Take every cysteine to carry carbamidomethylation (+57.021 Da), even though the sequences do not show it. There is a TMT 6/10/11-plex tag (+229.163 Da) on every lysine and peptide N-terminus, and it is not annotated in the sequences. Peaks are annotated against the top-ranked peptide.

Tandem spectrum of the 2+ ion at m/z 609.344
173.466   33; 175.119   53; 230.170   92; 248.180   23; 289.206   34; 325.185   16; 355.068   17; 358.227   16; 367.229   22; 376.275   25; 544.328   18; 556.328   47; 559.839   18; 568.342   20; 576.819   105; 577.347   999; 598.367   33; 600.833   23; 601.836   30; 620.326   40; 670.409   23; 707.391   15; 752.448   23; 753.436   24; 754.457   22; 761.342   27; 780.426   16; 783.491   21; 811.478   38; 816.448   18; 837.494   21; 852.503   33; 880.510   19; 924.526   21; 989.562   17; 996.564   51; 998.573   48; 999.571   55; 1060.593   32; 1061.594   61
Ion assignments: 175.12 -> y1, 230.17 -> whole tag, 289.21 -> a1, 556.33 -> b4-CH4SO, 577.35 -> prec-CH4SO^2, 598.37 -> y5, 600.83 -> prec-NH3^2, 620.33 -> b4, 752.45 -> b6-CH4SO, 754.46 -> y7, 816.45 -> b6, 837.49 -> y8-CH4SO, 880.51 -> b7-CH4SO
Best candidate: SM[Oxidation]GVPVQVR
Estimated confidence: highly likely
Alternatives: none
Modifications: oxidation on M2; Chemical formula: C49[13C]4H93N14[15N]O15S; Matched intensity: 63%; Backbone bonds with an ion: 4 of 8; Protein's organism: Chaetomium thermophilum; Order not fixed by the main ion series: S1-M2, G3-V4, P5-V6, Q7-V8

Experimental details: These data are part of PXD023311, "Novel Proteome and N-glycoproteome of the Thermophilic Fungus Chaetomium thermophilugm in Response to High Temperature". Source organism: Thermochaetoides thermophila. Sample details: strain: CGMCC 3.17990; material: mycelium; medium: CCM medium; time: 3 days growth; temperature: 30, 50 and 55 °C mixed in one TMT set; fraction: 5. Proteolysis was carried out with trypsin. How were the spectra acquired? On Q Exactive Plus, using HCD.